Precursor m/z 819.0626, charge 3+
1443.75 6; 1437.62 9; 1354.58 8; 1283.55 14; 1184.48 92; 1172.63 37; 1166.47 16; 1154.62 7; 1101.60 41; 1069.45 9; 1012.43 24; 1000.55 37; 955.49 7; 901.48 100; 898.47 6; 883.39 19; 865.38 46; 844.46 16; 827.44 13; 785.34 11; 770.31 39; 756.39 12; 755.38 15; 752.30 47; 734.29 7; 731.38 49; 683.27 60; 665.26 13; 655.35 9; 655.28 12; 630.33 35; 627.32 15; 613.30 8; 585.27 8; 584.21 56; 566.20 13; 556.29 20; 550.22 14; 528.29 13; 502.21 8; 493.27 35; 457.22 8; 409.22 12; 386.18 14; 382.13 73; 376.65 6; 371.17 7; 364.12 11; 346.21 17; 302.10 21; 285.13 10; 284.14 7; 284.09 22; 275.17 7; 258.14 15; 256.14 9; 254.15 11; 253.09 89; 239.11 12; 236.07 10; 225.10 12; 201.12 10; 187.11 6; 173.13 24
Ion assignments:
y2 +QK 275.17
y3 +A 346.21
y4 +F 493.27
y5 +H 630.33
y6 +T 731.38
y7 +I 844.46
y8 +G 901.48
y9 +V 1000.55
y10 +T 1101.60
y11 +A 1172.63
y14 +GDV 1443.75
b2 +DH 253.09
b3 +E 382.13
b4 +W[Oxidation] 584.21
b5 +V 683.27
b6 +S 770.31
b7 +I 883.39
b8 +E 1012.43
b9 +G 1069.45
b10 +D 1184.48
b11 +V 1283.55
b12 +A 1354.58
y2-17 258.14
y7-17 827.44
y11-18 1154.62
b3-18 364.12
b4-18 566.20
b5-18 665.26
b6-18 752.30
b6-18^2 376.65
b7-18 865.38
b10-18 1166.47
b13-18 1437.62
a2 225.10
a5 655.28
SI-28 internal 173.13
VS internal 187.11
SI internal 201.12
TH internal 239.11
EGD-18 internal 284.09
HF internal 285.13
EGD internal 302.10
THF internal 386.18
GITH internal 409.22
THFA internal 457.22
Proposed peptide: DHEW[Oxidation]VSIEGDVATVGITHFAQK
Estimated confidence: probable, 90%
Competing matches: n/a
Formula: C109H163N29O36; Precursor error: -6.3 ppm; Explained intensity: 86%; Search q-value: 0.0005; Protein: Glycine cleavage system H protein (gcvH, Q5I6C6); Position in protein: 12-33; Taxon: Flavobacterium johnsoniae; Measured neutral mass: 2454.166 Da

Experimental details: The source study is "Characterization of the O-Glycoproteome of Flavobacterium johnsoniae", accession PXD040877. Sample: Flavobacterium johnsoniae UW101. Recorded for this sample: strain: UW101; material: soluble fraction; extract: SDS-PAGE gel bands, trypsin digest. Peptides were produced with trypsin as the protease. The instrument was Orbitrap Fusion Lumos.